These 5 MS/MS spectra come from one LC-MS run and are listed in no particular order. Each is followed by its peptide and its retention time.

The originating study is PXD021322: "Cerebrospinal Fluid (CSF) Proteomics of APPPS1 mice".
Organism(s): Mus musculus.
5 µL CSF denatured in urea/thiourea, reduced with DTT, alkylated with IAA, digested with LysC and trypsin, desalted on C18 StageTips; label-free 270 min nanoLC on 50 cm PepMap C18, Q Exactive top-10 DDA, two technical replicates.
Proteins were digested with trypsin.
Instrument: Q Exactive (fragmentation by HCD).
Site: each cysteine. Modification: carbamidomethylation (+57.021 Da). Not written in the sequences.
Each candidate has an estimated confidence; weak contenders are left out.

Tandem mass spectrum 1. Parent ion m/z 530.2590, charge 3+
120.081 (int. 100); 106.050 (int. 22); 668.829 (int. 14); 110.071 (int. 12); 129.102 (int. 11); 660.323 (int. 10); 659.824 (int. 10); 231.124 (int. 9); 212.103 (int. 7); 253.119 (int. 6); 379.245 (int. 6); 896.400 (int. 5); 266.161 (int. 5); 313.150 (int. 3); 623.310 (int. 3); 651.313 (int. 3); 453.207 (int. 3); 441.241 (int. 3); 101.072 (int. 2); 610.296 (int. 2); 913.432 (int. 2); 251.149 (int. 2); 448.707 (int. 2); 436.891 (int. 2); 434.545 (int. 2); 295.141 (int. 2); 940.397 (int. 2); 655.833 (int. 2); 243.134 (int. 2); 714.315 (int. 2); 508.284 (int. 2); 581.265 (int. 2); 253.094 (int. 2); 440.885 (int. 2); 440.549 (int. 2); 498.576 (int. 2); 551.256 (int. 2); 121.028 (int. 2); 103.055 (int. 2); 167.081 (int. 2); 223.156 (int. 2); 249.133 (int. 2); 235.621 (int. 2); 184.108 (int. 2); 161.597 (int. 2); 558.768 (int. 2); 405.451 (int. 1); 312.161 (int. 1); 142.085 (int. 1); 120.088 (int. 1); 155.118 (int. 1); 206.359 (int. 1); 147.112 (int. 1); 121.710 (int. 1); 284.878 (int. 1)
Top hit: KHIEDSGEKPNTFS - 99%
Assignments: 106.05 (y1), 110.07 (imm. H), 120.08 (imm. F), 184.11 (internal-PN-CO), 212.10 (internal-PN), 223.16 (internal-HI-CO), 243.13 (internal-IE), 249.13 (b2-NH3), 251.15 (internal-HI), 253.12 (y2), 266.16 (b2), 295.14 (internal-PNT-H2O), 312.16 (b5^2+), 313.15 (internal-PNT), 379.25 (b3), 448.71 (b8^2+), 508.28 (b4), 623.31 (b5), 659.82 (b12-H2O^2+), 660.32 (b12-NH3^2+), 668.83 (b12^2+), 896.40 (b8)
tR = 20.9 min

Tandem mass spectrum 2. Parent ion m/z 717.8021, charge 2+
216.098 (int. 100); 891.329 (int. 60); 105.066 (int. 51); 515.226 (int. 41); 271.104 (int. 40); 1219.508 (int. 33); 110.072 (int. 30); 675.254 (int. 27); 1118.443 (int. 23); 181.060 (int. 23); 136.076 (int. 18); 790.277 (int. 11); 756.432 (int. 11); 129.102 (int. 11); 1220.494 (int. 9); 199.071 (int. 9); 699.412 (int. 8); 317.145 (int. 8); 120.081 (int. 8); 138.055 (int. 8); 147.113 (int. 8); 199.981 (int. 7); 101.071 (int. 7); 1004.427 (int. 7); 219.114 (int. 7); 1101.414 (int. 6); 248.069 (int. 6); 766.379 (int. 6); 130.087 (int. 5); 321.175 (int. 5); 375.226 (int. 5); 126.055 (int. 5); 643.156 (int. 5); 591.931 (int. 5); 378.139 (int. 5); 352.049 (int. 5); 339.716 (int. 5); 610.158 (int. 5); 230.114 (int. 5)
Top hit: SQTNLTDCPFHD - 99%
Assignments: 101.07 (imm. Q), 110.07 (imm. H), 120.08 (imm. F), 199.07 (b2-NH3), 216.10 (b2), 230.11 (internal-QT), 271.10 (y2), 317.15 (b3), 515.23 (y4), 675.25 (y5), 790.28 (y6), 891.33 (y7), 1004.43 (y8), 1101.41 (y9-NH3), 1118.44 (y9), 1219.51 (y10)
tR = 81.1 min

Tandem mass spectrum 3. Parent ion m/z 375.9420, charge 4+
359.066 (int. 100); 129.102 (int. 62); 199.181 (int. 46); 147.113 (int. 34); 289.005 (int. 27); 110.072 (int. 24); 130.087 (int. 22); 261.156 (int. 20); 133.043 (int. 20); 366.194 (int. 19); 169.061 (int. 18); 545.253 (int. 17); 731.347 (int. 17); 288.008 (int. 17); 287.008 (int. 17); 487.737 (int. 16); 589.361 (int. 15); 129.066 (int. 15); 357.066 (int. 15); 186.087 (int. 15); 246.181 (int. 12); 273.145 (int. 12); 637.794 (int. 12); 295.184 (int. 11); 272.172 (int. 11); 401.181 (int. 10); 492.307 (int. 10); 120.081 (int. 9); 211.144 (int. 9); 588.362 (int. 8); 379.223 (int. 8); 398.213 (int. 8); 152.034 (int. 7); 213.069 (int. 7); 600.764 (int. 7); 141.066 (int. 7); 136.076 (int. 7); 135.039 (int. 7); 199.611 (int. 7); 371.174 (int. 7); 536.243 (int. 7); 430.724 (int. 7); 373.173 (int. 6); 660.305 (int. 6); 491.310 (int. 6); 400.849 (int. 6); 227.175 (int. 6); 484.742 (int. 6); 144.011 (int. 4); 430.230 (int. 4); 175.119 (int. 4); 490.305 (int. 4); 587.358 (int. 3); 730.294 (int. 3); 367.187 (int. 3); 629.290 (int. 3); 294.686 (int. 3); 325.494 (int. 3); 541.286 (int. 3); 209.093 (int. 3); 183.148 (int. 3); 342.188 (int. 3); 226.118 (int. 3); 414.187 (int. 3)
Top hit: LIGQN[Deamidated]DKADFHGGK - 95%
Assignments: 110.07 (imm. H), 120.08 (imm. F), 129.10 (y1-H2O), 130.09 (y1-NH3), 147.11 (y1), 199.18 (a2), 199.61 (y4^2+), 227.18 (b2), 261.16 (y3), 273.15 (y5^2+), 325.49 (y9^3+), 398.21 (y4), 430.23 (y8^2+), 487.74 (y9^2+), 536.24 (y10-H2O^2+), 545.25 (y10^2+), 600.76 (y11-NH3^2+), 637.79 (y12^2+), 660.31 (y6), 731.35 (y7)
tR = 38.1 min

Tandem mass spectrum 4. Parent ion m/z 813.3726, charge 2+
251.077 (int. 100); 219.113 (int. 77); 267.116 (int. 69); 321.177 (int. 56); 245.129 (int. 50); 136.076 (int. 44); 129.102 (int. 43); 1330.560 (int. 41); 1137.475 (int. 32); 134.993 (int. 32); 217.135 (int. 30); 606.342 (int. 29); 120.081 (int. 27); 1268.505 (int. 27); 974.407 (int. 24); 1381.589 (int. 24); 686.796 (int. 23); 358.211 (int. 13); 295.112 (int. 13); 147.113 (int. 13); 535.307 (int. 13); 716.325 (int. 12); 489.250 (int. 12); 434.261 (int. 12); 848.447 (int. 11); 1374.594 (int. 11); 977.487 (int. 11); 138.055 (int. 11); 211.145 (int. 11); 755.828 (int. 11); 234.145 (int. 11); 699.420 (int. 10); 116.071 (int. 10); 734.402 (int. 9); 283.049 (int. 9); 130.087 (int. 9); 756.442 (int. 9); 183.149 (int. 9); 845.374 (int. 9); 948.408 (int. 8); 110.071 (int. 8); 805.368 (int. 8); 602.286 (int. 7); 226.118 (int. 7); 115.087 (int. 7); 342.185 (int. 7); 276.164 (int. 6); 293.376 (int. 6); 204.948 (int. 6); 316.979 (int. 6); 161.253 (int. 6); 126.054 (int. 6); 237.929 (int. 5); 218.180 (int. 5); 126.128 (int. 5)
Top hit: FPLMYEENSRENP - 90%
Assignments: 116.07 (y1), 120.08 (imm. F), 136.08 (imm. Y), 217.14 (a2), 245.13 (b2), 342.19 (internal-PLM), 358.21 (b3), 489.25 (b4), 602.29 (y5), 716.33 (y6), 755.83 (b12^2+), 845.37 (y7), 974.41 (y8), 1137.48 (y9), 1268.51 (y10), 1381.59 (y11)
tR = 104.1 min

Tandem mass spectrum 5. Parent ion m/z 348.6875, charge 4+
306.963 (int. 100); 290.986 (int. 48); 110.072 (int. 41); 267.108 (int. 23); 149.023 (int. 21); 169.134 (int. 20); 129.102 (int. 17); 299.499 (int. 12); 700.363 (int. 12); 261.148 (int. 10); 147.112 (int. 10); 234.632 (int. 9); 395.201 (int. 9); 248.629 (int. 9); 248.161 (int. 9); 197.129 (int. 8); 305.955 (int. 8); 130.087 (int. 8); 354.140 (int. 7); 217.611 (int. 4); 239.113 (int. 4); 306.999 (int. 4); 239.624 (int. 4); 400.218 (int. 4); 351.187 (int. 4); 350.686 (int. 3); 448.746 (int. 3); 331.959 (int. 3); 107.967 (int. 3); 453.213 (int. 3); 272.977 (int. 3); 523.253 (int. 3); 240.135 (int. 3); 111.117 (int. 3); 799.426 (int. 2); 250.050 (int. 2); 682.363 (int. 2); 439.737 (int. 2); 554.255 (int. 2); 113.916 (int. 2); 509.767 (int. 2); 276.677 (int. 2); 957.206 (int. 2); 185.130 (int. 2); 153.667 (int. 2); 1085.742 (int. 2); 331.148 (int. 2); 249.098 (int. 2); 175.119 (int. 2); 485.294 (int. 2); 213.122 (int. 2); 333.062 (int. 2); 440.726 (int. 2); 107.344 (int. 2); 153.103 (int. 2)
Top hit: HEKTPVSEHVTK - 99%
Assignments: 110.07 (imm. H), 129.10 (y1-H2O), 130.09 (y1-NH3), 147.11 (y1), 239.11 (a2), 239.62 (b4-H2O^2+), 248.16 (y2), 248.63 (b4^2+), 249.10 (b2-H2O), 267.11 (b2), 299.50 (y8^3+), 350.69 (y6^2+), 354.14 (internal-SEH), 395.20 (b3), 400.22 (y7^2+), 439.74 (y8-H2O^2+), 448.75 (y8^2+), 523.25 (b9^2+), 682.36 (y6-H2O), 700.36 (y6), 799.43 (y7)
tR = 12.0 min